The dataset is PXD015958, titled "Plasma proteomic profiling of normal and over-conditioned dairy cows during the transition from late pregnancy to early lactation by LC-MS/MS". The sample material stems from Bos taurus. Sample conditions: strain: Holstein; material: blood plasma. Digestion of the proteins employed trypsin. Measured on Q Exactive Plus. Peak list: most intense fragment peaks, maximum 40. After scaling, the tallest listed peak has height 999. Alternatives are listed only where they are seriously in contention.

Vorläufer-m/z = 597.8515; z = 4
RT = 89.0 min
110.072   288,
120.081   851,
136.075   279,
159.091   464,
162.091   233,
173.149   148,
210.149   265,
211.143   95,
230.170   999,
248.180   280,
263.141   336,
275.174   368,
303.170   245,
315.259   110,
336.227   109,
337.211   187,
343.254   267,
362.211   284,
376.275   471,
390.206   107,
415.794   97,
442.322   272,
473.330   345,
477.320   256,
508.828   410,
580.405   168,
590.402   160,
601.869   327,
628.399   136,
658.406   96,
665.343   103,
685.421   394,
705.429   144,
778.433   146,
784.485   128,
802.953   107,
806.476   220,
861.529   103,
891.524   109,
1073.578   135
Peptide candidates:
* [TMT6plex]-LVWGVSSDLWGEK[TMT6plex]PK[TMT6plex] (99%)
Formula: C104[13C]12H181N22[15N]3O28
Precursor error: -2.2 ppm
Matched intensity: 46%
Bonds covered: 11 of 14
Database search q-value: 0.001
Protein: Complement C3 (C3, Q2UVX4)
Taxon: Bos taurus
Residues whose order the peaks leave open: S6-D8, G11-E12
Identified fragments: 159.091 is imm. W, 230.170 is intact tag, 315.259 is a(1), 343.254 is b(1), 376.275 is y(1), 415.794 is y(3)²⁺, 442.322 is b(2), 473.330 is y(2), 508.828 is y(5)²⁺, 601.869 is y(6)²⁺, 628.399 is b(3), 658.406 is y(7)²⁺, 685.421 is b(4), 784.485 is b(5), 802.953 is y(10)²⁺, 1073.578 is b(8)